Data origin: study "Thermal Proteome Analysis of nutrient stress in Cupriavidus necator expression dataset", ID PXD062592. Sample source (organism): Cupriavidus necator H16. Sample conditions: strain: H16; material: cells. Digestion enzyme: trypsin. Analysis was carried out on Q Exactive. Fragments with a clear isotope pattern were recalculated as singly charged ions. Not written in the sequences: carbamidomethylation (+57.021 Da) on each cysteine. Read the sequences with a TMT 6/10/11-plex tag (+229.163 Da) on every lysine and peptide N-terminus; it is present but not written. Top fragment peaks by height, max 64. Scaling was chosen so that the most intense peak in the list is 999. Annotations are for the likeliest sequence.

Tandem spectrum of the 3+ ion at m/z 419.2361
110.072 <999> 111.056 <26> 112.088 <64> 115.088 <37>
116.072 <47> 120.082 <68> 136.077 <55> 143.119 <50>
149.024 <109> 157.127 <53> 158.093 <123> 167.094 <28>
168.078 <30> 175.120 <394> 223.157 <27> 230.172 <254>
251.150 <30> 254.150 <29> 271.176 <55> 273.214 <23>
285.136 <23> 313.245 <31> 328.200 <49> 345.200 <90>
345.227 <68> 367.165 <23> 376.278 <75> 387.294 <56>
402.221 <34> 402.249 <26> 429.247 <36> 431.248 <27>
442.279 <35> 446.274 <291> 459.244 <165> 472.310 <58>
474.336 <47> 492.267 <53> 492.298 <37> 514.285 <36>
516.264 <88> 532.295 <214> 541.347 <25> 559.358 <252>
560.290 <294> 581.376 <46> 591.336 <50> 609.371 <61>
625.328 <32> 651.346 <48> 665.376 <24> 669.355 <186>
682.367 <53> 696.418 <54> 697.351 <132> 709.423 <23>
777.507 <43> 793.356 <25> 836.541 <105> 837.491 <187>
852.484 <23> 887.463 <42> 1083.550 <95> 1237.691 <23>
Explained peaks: 110.072 H immonium; 112.088 R-NH3 immonium; 158.093 y1-NH3; 175.120 y1; 223.157 internal-HL-CO; 230.172 cleaved tag; 251.150 internal-HL; 271.176 y2-NH3; 328.200 y3-NH3; 345.200 b1; 345.227 y3; 402.221 b2; 429.247 y4-NH3; 431.248 a3; 446.274 y4; 459.244 b3; 532.295 b9-H2O^2; 541.347 y5-H2O; 559.358 y5; 560.290 b4; 669.355 a5; 696.418 y6; 697.351 b5
Possible peptides:
* DGGTHLTGLR 0.99
Modifications: only the fixed ones
Error: -1.5 ppm
Matched intensity: 66%
Cleavages seen: 8 of 9
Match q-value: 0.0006
Species: Cupriavidus necator
Residues whose order the peaks leave open: G8-L9